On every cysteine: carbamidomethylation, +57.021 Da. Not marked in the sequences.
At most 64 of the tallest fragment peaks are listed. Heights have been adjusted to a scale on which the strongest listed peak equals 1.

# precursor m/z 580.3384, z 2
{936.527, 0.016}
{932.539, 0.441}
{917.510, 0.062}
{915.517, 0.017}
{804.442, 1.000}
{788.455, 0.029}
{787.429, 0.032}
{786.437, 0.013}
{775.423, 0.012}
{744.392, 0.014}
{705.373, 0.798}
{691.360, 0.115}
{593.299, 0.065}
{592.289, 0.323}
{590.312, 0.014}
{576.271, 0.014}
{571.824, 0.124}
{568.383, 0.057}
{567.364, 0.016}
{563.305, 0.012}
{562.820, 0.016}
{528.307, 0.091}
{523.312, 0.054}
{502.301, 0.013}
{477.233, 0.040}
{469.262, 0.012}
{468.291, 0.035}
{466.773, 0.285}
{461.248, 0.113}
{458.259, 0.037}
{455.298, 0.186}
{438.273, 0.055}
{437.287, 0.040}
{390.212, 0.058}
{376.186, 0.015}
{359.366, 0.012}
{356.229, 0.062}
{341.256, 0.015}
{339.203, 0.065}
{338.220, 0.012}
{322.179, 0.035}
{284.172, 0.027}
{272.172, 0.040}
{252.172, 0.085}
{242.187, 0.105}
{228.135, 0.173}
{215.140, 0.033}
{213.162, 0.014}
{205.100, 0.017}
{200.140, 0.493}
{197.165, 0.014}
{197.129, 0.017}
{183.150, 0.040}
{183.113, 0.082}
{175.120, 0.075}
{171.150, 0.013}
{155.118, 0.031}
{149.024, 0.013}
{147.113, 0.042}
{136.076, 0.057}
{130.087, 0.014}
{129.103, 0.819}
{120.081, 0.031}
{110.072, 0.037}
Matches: {"NIKVIMATNR": "toss-up", "NIKVLMATNR": "toss-up"}
The I/L forms fit the peaks equally well.
Measured neutral mass: 1158.662 Da
Peak identities for the leading candidate: 804.442 y7 | 705.373 y6 | 200.140 a2 | 932.539 y8 | 592.289 y5 | 466.773 y8^2 | 455.298 b4 | 228.135 b2 | 571.824 prec-17^2 | 461.248 y4 | 242.187 int(IK) | 175.120 y1 | 339.203 b3-17 | 356.229 b3 | 390.212 y3 | 568.383 b5 | 438.273 b4-17 | 523.312 y9^2 | 437.287 b4-18 | 458.259 y8-17^2 | 915.517 y8-17 | 341.256 int(IKV) | 213.162 int(VI) | 786.437 y7-18 | 338.220 b3-18

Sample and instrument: The biological source of the sample is Homo sapiens. The digest was prepared with trypsin. Fragmentation used: HCD.